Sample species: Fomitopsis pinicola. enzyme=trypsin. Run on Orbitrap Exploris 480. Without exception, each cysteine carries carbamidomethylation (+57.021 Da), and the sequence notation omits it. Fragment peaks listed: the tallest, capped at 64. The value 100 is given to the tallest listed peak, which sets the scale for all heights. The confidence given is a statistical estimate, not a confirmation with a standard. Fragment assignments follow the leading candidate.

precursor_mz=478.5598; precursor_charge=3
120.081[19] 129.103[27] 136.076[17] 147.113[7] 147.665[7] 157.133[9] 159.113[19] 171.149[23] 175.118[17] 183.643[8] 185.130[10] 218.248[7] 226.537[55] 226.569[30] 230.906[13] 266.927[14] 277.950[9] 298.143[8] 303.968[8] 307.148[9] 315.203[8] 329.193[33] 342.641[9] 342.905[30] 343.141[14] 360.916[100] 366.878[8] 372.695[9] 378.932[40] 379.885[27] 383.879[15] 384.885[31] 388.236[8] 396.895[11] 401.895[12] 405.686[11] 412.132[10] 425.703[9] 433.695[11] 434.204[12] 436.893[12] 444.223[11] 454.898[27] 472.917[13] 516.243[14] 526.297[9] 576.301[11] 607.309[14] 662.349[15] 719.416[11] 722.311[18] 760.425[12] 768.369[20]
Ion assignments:
mz,ion
329.193,y3
722.311,y6
175.118,y1
136.076,Imm-Y
516.243,b5
444.223,y4
405.686,b8-NH3²⁺
307.148,b6²⁺
298.143,b6-H2O²⁺
Best candidate: GNKDTPVDYDGPR
P(correct): 99%
Modified residues: none; Error: -0.5 ppm; From protein: protein disulfide-isomerase (FOMPIDRAFT_1051692, S8FIU2); Neutral mass: 1432.658 Da